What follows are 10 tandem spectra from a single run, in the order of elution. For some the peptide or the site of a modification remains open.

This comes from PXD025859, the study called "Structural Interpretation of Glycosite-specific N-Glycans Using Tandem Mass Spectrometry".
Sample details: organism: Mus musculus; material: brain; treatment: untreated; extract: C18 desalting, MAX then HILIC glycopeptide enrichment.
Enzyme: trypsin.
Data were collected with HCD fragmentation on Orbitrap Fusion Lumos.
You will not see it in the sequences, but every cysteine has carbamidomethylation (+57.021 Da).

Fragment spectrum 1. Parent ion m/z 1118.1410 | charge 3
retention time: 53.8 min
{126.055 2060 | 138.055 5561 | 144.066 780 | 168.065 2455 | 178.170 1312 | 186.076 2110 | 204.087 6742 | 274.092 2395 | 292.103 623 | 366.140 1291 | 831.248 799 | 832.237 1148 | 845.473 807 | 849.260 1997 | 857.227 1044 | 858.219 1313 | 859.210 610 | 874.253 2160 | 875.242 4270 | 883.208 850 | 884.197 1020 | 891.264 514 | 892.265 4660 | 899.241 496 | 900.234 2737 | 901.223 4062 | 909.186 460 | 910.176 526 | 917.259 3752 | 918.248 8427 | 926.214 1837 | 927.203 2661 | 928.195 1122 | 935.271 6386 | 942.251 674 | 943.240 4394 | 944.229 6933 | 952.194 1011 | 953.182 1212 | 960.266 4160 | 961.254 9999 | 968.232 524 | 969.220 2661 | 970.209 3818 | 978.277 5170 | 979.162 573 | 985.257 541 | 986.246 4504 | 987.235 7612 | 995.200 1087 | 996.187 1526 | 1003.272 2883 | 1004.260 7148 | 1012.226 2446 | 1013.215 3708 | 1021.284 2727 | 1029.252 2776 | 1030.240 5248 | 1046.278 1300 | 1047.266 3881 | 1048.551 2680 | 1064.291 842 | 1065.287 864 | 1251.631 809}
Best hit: unassigned

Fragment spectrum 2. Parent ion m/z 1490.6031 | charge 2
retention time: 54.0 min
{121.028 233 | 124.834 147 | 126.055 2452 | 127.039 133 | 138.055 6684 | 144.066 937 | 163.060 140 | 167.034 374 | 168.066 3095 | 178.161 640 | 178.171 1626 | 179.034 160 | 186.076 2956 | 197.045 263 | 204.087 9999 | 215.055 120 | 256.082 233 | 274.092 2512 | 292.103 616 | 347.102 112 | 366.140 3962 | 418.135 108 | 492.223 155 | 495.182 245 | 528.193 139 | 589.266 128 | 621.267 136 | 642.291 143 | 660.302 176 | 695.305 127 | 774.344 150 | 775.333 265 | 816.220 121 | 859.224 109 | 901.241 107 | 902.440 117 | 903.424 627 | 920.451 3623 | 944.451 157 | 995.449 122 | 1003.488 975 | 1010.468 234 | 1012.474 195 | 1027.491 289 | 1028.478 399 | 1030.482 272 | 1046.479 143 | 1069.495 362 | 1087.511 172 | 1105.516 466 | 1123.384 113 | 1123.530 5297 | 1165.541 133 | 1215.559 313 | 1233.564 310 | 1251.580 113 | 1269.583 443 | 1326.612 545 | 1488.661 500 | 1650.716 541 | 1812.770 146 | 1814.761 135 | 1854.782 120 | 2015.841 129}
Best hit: LSVECAN[+2059.7349]K (fairly high)
Assignments: {"HexNAc fragment": 138.055, "HexNAc fragment": 144.066, "HexNAc-2H2O": 168.066, "HexNAc-H2O": 186.076, "HexNAc": 204.087, "NeuAc-H2O": 274.092, "NeuAc": 292.103, "HexHexNAc": 366.140, "y4": 492.223, "Hex2HexNAc": 528.193, "b5": 589.266, "y5": 621.267, "b6-18": 642.291, "b6": 660.302, "b7": 774.344, "Y0": 920.451, "Y1": 1123.530, "Y1+Fuc": 1269.583, "Y2": 1326.612, "Y3": 1488.661, "Y4": 1650.716, "Y5": 1812.770}

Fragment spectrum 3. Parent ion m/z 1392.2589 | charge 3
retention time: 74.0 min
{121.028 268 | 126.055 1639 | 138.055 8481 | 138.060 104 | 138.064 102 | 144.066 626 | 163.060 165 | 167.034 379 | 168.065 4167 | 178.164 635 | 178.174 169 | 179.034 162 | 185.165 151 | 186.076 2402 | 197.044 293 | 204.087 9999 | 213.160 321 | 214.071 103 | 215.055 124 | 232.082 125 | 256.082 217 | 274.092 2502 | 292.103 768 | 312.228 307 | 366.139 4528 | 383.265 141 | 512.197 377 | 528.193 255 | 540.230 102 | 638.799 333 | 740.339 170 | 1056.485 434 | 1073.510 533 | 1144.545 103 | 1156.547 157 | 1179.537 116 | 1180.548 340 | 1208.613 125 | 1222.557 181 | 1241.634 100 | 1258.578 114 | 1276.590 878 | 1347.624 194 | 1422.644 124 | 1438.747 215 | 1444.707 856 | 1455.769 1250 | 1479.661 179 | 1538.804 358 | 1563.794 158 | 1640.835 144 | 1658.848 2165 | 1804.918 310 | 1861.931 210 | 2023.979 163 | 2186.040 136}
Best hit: VLVAPPSEEANTTK with an N-glycan of about 2718 Da, composition not settled, taking the precursor as the M+1 isotope peak (fairly high)
Assignments: {"HexNAc fragment": 138.055, "HexNAc fragment": 144.066, "HexNAc-2H2O": 168.065, "a2": 185.165, "HexNAc-H2O": 186.076, "HexNAc": 204.087, "b2": 213.160, "b3": 312.228, "HexHexNAc": 366.139, "b4": 383.265, "Hex2HexNAc": 528.193, "internal PPSEE": 540.230, "y10-17": 1056.485, "y10": 1073.510, "y11": 1144.545, "b12": 1208.613, "Y0": 1455.769, "Y1": 1658.848, "Y2": 1861.931, "Y3": 2023.979, "Y4": 2186.040}

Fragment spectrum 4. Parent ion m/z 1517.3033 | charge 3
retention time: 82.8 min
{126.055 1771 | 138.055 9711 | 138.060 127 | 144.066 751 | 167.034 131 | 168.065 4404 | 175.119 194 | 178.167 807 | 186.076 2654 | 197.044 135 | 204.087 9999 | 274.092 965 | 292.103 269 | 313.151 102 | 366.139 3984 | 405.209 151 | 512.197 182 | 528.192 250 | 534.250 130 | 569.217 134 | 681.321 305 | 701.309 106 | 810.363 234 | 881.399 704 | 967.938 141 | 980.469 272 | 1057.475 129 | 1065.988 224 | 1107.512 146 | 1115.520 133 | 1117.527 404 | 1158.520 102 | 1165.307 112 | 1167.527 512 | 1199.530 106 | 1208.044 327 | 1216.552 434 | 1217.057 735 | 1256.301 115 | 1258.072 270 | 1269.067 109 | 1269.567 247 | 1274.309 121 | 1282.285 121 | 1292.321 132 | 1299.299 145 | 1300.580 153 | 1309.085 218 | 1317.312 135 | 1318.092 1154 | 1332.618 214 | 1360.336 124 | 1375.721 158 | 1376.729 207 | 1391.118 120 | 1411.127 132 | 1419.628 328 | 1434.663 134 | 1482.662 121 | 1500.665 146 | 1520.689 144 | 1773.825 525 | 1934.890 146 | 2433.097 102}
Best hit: SDVPNTSPNSTSQHVAEFETER with an N-glycan of about 2118 Da, composition not settled (fairly high)
Assignments: {"HexNAc fragment": 138.055, "HexNAc fragment": 144.066, "HexNAc-2H2O": 168.065, "y1": 175.119, "HexNAc-H2O": 186.076, "HexNAc": 204.087, "internal PNT": 313.151, "HexHexNAc": 366.139, "y3": 405.209, "HexHexNAcFuc": 512.197, "Hex2HexNAc": 528.192, "y4": 534.250, "y5": 681.321, "b7": 701.309, "y6": 810.363, "y7": 881.399, "y8": 980.469, "y19-17^2": 1057.475, "y19^2": 1065.988, "y20^2": 1115.520, "y9": 1117.527, "Y0^2": 1216.552, "Y0^2 isotope": 1217.057, "Y1^2": 1318.092, "y11": 1332.618, "Y1+Fuc^2": 1391.118, "Y2^2": 1419.628, "Y3^2": 1500.665, "y13": 1520.689}

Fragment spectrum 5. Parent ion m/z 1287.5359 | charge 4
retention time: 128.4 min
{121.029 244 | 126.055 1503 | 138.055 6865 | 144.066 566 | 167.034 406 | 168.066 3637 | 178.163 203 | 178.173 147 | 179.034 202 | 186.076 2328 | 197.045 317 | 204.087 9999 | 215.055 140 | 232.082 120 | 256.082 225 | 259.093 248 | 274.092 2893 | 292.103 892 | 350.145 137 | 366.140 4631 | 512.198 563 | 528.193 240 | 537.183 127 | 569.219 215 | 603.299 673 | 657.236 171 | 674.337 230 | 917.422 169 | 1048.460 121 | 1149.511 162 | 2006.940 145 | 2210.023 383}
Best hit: AVISMLNETMNEAPEETK plus an N-glycan near 3139 Da; its composition is open, taking the precursor as the M+1 isotope peak (fairly high)
Assignments: {"HexNAc fragment": 138.055, "HexNAc fragment": 144.066, "HexNAc-2H2O": 168.066, "HexNAc-H2O": 186.076, "HexNAc": 204.087, "internal EE": 259.093, "NeuAc-H2O": 274.092, "NeuAc": 292.103, "HexHexNAc": 366.140, "HexHexNAcFuc": 512.198, "Hex2HexNAc": 528.193, "y5": 603.299, "HexHexNAcNeuAc": 657.236, "y6": 674.337, "y8": 917.422, "y9": 1048.460, "y10": 1149.511, "Y0": 2006.940, "Y1": 2210.023}

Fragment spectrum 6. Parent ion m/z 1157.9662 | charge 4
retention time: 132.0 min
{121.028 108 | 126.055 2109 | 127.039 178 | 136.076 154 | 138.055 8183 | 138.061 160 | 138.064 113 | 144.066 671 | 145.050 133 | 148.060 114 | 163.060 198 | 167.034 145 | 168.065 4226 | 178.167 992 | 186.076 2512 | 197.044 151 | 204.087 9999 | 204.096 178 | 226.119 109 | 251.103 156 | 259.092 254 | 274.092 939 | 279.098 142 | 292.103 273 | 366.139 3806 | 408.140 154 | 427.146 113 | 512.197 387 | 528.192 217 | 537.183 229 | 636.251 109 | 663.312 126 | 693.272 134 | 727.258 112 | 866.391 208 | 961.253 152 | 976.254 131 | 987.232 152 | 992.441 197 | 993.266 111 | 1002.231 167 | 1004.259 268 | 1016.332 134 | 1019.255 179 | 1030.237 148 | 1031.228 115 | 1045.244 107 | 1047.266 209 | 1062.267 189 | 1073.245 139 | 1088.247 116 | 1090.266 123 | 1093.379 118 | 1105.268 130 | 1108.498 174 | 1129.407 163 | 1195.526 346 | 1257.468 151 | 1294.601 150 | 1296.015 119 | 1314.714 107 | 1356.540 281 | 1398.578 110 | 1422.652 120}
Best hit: none found

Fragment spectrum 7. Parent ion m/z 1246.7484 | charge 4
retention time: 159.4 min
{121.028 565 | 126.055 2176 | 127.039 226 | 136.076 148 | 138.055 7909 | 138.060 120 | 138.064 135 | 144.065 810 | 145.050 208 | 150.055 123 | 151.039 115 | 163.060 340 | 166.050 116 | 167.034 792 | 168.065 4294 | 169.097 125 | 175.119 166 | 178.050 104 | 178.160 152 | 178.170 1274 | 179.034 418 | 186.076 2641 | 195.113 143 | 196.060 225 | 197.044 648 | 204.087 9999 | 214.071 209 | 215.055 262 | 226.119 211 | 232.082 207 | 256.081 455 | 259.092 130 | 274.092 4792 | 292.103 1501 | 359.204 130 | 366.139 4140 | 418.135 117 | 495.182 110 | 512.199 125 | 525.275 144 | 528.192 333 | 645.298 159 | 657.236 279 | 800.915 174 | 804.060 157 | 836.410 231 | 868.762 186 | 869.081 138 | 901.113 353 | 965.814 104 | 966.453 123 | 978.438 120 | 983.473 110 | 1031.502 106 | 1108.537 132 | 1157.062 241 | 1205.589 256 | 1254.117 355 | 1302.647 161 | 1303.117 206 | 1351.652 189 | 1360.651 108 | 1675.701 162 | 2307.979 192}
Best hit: unknown

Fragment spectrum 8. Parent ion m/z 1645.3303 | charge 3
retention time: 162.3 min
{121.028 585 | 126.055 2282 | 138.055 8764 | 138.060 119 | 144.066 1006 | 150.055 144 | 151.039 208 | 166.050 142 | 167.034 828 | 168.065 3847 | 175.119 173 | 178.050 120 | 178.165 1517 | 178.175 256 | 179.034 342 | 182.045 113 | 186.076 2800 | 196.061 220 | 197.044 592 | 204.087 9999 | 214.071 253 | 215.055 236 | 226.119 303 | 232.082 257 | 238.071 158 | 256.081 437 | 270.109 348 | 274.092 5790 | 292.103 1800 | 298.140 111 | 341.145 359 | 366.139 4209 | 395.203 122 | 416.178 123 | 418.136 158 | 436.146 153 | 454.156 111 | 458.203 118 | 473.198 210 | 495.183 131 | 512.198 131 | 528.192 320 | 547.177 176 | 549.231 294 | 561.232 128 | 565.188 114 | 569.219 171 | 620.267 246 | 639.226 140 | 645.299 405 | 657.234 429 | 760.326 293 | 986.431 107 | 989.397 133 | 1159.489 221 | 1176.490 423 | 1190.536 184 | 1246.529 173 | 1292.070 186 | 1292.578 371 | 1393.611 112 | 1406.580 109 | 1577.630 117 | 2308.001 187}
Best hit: FKLDWLGN[+2553.9097]CSGLNDDSYGYR (fairly high)
Assignments: {"HexNAc fragment": 138.055, "HexNAc fragment": 144.066, "HexNAc-2H2O": 168.065, "y1": 175.119, "HexNAc-H2O": 186.076, "HexNAc": 204.087, "NeuAc-H2O": 274.092, "NeuAc": 292.103, "HexHexNAc": 366.139, "y3": 395.203, "HexHexNAcFuc": 512.198, "Hex2HexNAc": 528.192, "y5": 645.299, "HexHexNAcNeuAc": 657.234, "y6": 760.326, "y8": 989.397, "Y0^2": 1190.536, "y11": 1246.529, "Y1^2": 1292.070, "Y1^2 isotope": 1292.578, "Y2^2": 1393.611, "y14": 1577.630}

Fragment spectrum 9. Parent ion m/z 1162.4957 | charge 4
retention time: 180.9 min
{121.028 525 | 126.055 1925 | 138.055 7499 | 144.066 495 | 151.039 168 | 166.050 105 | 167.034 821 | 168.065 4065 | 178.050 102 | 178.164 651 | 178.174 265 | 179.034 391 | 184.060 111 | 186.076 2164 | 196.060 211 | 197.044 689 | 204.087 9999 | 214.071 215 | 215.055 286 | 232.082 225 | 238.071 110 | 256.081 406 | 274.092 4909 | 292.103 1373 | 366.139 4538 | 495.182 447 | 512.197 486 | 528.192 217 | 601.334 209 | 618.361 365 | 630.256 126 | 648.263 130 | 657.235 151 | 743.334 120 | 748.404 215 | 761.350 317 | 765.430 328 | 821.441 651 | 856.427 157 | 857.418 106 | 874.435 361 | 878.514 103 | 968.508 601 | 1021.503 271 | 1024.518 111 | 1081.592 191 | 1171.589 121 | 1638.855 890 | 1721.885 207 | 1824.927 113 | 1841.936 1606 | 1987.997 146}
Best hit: MTQESALIFPFLNK plus an N-glycan near 3008 Da; its composition is open (fairly high)
Assignments: {"HexNAc fragment": 138.055, "HexNAc fragment": 144.066, "HexNAc-2H2O": 168.065, "HexNAc-H2O": 186.076, "HexNAc": 204.087, "NeuAc-H2O": 274.092, "NeuAc": 292.103, "HexHexNAc": 366.139, "HexHexNAcFuc": 512.197, "Hex2HexNAc": 528.192, "y5-17": 601.334, "y5": 618.361, "b6-18": 630.256, "b6": 648.263, "HexHexNAcNeuAc": 657.235, "b7-18": 743.334, "y6-17": 748.404, "b7": 761.350, "y6": 765.430, "b8-18": 856.427, "b8": 874.435, "y7": 878.514, "b9": 1021.503, "Y0": 1638.855, "Y1": 1841.936, "Y1+Fuc": 1987.997}

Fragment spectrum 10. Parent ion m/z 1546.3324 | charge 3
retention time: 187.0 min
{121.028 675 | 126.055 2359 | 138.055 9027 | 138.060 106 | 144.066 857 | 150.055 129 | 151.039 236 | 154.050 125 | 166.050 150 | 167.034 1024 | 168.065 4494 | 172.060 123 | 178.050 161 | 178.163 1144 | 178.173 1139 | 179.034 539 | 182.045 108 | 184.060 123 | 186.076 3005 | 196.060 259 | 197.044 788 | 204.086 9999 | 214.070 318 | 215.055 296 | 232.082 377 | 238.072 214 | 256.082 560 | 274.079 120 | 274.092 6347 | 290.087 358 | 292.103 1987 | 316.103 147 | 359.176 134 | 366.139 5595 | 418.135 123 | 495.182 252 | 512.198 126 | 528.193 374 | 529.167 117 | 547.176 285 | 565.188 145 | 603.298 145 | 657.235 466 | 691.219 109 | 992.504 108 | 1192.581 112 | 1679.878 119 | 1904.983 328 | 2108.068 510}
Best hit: not identified